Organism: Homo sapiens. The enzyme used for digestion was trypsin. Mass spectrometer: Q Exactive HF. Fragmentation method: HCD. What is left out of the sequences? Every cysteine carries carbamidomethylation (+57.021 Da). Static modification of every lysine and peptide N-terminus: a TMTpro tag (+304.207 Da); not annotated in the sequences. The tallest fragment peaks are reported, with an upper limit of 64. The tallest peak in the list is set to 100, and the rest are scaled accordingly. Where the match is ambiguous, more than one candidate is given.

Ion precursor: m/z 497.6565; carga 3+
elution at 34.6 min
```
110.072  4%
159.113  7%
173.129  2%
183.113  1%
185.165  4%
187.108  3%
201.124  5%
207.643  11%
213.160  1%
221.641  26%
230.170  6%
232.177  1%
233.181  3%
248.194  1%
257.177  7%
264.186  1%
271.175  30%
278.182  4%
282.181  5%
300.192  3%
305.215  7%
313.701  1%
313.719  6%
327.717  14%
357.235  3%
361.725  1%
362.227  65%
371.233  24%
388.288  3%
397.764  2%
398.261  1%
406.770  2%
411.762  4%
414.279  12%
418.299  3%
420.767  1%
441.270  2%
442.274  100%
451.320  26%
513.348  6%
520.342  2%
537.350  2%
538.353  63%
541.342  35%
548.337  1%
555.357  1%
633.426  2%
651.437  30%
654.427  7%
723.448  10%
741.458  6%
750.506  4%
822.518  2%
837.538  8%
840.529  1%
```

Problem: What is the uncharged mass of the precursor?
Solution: That works out to 1489.948 Da: (m/z − 1.00728) × 3.

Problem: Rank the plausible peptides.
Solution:
  HVLSVLSK, probability 0.99

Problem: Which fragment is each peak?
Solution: 110.072 = Imm-H; 159.113 = internal SV-28; 173.129 = internal LS-28; 183.113 = internal LS-18; 185.165 = internal VL-28; 187.108 = internal SV; 201.124 = internal LS; 213.160 = internal VL; 221.641 = b1^2+; 271.175 = b2^2+; 282.181 = internal VLS-18; 300.192 = internal VLS; 305.215 = intact tag; 327.717 = b3^2+; 362.227 = b4-18^2+; 371.233 = b4^2+; 411.762 = b5-18^2+; 414.279 = a1; 420.767 = b5^2+; 442.274 = b1; 451.320 = y1; 513.348 = a2; 520.342 = y2-18; 538.353 = y2; 541.342 = b2; 633.426 = y3-18; 651.437 = y3; 654.427 = b3; 723.448 = b4-18; 741.458 = b4; 750.506 = y4; 822.518 = b5-18; 837.538 = y5; 840.529 = b5

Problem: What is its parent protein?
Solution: Glutathione synthetase (GSS, P48637), residues 165 to 172.